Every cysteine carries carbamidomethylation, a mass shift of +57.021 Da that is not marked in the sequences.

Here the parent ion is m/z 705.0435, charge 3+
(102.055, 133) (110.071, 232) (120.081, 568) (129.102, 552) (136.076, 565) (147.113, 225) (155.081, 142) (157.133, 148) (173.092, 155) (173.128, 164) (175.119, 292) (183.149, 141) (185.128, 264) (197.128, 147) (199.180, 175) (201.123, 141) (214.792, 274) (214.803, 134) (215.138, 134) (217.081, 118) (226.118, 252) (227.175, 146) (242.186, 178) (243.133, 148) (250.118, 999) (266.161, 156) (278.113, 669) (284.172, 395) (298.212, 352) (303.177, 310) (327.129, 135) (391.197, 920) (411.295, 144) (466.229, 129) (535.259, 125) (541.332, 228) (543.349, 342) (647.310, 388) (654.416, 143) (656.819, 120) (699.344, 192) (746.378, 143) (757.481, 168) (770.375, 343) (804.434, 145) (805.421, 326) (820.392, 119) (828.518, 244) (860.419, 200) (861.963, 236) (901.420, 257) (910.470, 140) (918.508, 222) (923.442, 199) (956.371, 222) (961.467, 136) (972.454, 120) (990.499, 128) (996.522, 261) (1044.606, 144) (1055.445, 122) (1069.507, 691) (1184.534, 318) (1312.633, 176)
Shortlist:
1) NYLIALLKDPAMASNVDHK (prob. 55%)
2) NYLIALIKDPAMASNVDHK (prob. 45%)
The I/L forms fit the peaks equally well.
Fragment annotation, taking the likeliest candidate:
(102.055, 133)[n/a] (110.071, 232)[imm H] (120.081, 568)[n/a] (129.102, 552)[y1-H2O] (136.076, 565)[imm Y] (147.113, 225)[y1] (155.081, 142)[n/a] (157.133, 148)[int IA-CO] (173.092, 155)[n/a] (173.128, 164)[n/a] (175.119, 292)[n/a] (183.149, 141)[n/a] (185.128, 264)[int IA] (197.128, 147)[n/a] (199.180, 175)[int LI-CO] (201.123, 141)[n/a] (214.792, 274)[n/a] (214.803, 134)[n/a] (215.138, 134)[n/a] (217.081, 118)[n/a] (226.118, 252)[n/a] (227.175, 146)[int LI] (242.186, 178)[int LK] (243.133, 148)[n/a] (250.118, 999)[a2] (266.161, 156)[y2-H2O] (278.113, 669)[b2] (284.172, 395)[y2] (298.212, 352)[int LIA] (303.177, 310)[n/a] (327.129, 135)[n/a] (391.197, 920)[b3] (411.295, 144)[int LIAL] (466.229, 129)[n/a] (535.259, 125)[y10++] (541.332, 228)[n/a] (543.349, 342)[n/a] (647.310, 388)[n/a] (654.416, 143)[n/a] (656.819, 120)[y12++] (699.344, 192)[y6] (746.378, 143)[n/a] (757.481, 168)[n/a] (770.375, 343)[y7] (804.434, 145)[n/a] (805.421, 326)[y15++] (820.392, 119)[n/a] (828.518, 244)[n/a] (860.419, 200)[n/a] (861.963, 236)[y16++] (901.420, 257)[y8] (910.470, 140)[n/a] (918.508, 222)[y17++] (923.442, 199)[n/a] (956.371, 222)[n/a] (961.467, 136)[n/a] (972.454, 120)[y9] (990.499, 128)[n/a] (996.522, 261)[n/a] (1044.606, 144)[b9] (1055.445, 122)[n/a] (1069.507, 691)[y10] (1184.534, 318)[y11] (1312.633, 176)[y12]

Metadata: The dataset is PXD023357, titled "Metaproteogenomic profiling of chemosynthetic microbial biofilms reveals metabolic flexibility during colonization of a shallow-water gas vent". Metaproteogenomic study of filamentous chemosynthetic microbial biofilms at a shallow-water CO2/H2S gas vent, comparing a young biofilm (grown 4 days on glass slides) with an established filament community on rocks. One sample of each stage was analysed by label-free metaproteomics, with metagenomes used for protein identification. The digest was prepared with trypsin.